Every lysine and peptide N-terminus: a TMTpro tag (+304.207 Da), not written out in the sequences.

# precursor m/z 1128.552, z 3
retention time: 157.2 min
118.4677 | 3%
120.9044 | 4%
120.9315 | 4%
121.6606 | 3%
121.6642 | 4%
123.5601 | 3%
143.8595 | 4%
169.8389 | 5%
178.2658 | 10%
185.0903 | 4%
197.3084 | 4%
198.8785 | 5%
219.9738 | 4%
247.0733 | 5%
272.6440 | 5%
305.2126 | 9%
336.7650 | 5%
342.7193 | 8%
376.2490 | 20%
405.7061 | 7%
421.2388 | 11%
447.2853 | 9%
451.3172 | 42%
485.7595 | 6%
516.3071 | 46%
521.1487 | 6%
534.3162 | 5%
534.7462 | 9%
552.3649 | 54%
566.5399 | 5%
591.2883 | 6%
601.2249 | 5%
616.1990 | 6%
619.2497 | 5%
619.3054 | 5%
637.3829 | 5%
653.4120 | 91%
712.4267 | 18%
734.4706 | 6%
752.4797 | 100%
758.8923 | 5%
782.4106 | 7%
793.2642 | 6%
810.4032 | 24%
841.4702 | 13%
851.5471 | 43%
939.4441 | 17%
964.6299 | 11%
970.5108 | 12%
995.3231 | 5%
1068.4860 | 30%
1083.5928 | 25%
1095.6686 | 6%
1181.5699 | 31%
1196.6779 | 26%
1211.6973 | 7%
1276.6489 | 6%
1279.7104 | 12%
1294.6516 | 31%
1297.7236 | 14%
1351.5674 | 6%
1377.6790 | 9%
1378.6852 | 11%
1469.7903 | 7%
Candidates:
1) AAS[Phospho]PVEELLTM[Oxidation]EDEGNSDMLVVTTK, probability 0.90
2) AAS[Phospho]PVEELLTMEDEGNSDM[Oxidation]LVVTTK, probability 0.05
Modified residues: phosphorylation on S3 and oxidation on M11
Elemental formula: C128[13C]14H238N29[15N]4O54PS2
Bond coverage: 15 of 24
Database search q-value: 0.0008
Measured neutral mass: 3382.634 Da
Order not fixed by the main ion series: S3-V5, T10-N16, S17-D18
Interpreted peaks (best match):
  752.4797 y4
  653.4120 y3
  552.3649 y2
  516.3071 b3-H3PO4
  851.5471 y5
  451.3172 y1
  1181.5699 b8
  1294.6516 b9
  1068.4860 b7
  1196.6779 b9-H3PO4
  1083.5928 b8-H3PO4
  810.4032 b5
  376.2490 b1
  712.4267 b5-H3PO4
  939.4441 b6
  1297.7236 y9
  841.4702 b6-H3PO4
  970.5108 b7-H3PO4
  1279.7104 y9-H2O
  1378.6852 b10-H2O 13C
  964.6299 y6
  447.2853 b2
  1377.6790 b10-H2O
  305.2126 whole tag
  782.4106 a5
  1095.6686 y7
  734.4706 y4-H2O
  521.1487 int. M[Oxidation]EDE
  1276.6489 b9-H2O
  247.0733 int. DM

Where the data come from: Experimental condition: fraction: 5. Proteins were digested with trypsin. Spectra were acquired by HCD fragmentation.